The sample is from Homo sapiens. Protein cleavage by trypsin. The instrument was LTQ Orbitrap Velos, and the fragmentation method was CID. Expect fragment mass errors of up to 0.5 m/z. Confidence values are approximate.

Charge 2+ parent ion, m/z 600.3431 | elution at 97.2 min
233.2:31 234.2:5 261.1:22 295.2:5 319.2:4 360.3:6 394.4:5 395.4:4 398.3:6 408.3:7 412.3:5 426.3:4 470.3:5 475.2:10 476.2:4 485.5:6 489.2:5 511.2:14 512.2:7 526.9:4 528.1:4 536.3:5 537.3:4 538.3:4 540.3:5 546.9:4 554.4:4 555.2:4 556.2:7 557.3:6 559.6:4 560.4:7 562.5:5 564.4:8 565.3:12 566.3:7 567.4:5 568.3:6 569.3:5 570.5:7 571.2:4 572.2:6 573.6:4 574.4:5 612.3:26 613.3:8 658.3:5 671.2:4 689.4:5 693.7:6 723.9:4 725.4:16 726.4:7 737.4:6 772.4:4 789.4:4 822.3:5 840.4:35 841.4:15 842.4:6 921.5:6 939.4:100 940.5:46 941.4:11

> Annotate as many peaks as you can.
{"a2+": 233.2, "b2+": 261.1, "b3+": 360.3, "y3+": 412.3, "b4+": 475.2, "b4+ isotope": 476.2, "y4+": 511.2, "y5+": 612.3, "y5+ isotope": 613.3, "b6+": 689.4, "y6+": 725.4, "y6+ isotope": 726.4, "y7+": 840.4, "y7+ isotope": 841.4, "y8-H2O+": 921.5, "y8+": 939.4, "y8+ isotope": 940.5}

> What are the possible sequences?
FIVDLTVQEK[+8.0142] (0.99)

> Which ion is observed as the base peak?
m/z 939.4 is y8+: the last 8 residues (VDLTVQEK), charge 1+.